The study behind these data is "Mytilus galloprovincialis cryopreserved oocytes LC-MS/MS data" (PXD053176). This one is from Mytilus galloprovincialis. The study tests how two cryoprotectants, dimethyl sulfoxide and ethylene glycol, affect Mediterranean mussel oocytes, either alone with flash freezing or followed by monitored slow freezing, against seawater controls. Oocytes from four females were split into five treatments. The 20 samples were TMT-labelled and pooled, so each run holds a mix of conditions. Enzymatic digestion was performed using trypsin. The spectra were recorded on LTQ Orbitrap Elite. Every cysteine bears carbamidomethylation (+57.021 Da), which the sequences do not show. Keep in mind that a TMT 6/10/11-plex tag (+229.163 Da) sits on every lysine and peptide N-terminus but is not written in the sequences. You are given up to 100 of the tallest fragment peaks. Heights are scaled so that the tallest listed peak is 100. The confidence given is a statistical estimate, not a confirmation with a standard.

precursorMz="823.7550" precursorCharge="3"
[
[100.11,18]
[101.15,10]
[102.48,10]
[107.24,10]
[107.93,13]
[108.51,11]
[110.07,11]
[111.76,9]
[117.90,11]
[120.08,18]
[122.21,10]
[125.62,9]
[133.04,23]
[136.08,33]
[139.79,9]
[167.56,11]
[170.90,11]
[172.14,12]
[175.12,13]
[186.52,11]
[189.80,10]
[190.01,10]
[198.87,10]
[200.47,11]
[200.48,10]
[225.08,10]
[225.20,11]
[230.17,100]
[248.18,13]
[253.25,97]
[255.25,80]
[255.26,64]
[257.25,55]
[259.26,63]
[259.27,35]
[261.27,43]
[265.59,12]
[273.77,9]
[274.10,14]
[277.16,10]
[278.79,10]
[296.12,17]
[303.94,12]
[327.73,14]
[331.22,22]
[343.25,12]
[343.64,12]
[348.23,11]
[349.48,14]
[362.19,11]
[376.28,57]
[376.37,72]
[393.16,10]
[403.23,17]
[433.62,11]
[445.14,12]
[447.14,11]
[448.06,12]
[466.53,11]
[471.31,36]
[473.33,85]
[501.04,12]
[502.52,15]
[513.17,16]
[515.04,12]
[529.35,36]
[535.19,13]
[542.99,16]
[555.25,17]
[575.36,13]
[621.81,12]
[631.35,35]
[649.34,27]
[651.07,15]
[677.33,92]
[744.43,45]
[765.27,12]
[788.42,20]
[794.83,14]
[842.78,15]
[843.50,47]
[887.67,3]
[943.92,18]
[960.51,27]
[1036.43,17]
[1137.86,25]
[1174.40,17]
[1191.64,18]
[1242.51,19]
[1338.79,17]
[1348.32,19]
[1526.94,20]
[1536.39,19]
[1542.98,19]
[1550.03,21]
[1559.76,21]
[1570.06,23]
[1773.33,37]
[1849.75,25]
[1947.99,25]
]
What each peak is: 175.12 -> y1 | 529.35 -> y4 | 788.42 -> y7 | 960.51 -> y9 | 343.25 -> b1 | 471.31 -> b2 | 631.35 -> b3 | 744.43 -> b4 | 843.50 -> b5 | 133.04 -> immonium C(cam) | 136.08 -> immonium Y | 230.17 -> intact tag
ID: IQCIVYTGDTEATGSDILQR [probable]
Formula: C102[13C]4H174N27[15N]O37S; Theoretical neutral mass: 2468.2420 Da; Cleavages seen: 9 of 19; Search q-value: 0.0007; From protein: GDP-Man:Man(3)GlcNAc(2)-PP-Dol alpha-1,2-mannosyltransferase (MGAL_10B063018, A0A8B6DSS1); Residues: 73-92; Species: Mytilus galloprovincialis; Precursor neutral mass: 2468.243 Da; Order taken from the database: Y6-E11, A12-T13, G14-D16, I17-Q19